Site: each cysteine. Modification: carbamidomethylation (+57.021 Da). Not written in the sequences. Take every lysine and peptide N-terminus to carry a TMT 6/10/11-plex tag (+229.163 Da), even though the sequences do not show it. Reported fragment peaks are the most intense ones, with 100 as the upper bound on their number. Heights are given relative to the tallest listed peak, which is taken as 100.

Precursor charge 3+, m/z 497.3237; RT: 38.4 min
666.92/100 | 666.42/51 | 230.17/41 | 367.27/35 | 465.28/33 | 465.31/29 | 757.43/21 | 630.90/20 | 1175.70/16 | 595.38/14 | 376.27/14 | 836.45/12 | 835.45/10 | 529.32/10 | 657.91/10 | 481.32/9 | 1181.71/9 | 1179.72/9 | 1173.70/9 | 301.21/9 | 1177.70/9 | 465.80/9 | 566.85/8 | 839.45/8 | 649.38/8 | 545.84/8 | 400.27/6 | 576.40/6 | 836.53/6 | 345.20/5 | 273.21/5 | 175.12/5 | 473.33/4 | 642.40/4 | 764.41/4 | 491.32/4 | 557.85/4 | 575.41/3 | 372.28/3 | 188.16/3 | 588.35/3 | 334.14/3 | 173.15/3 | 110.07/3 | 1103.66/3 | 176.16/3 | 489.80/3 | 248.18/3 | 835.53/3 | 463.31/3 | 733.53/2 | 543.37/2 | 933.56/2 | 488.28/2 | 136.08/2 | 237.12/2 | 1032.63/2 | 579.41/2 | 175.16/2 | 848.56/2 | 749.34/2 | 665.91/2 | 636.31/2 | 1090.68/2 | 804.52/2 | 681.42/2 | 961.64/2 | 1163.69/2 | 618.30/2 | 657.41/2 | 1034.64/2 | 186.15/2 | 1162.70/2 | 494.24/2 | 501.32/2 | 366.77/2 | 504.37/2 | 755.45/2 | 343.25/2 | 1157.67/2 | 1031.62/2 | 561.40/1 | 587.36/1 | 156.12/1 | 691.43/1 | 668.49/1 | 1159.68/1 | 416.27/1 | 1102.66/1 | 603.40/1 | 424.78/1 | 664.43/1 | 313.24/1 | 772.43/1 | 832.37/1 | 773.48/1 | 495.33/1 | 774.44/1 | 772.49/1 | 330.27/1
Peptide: AVELDKK
Assignment confidence: 70%
Next best: AVEIDKK - 30%
The I/L forms fit the peaks equally well.
Fragment annotation under the best match:
376.27  y1
733.53  y2
367.27  y2²⁺
848.56  y3
424.78  y3²⁺
961.64  y4
481.32  y4²⁺
1090.68  y5
545.84  y5²⁺
595.38  y6²⁺
301.21  b1
400.27  b2
529.32  b3
642.40  b4
757.43  b5
557.85  b6²⁺
416.27  y3-NH3²⁺
273.21  a1
372.28  a2
501.32  a3
491.32  parent-H2O³⁺
230.17  whole tag

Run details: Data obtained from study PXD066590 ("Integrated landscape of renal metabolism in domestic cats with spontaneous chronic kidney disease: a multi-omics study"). Organism(s): Felis catus. Proteins were cut into peptides with trypsin. The spectra were recorded on Orbitrap Fusion Lumos.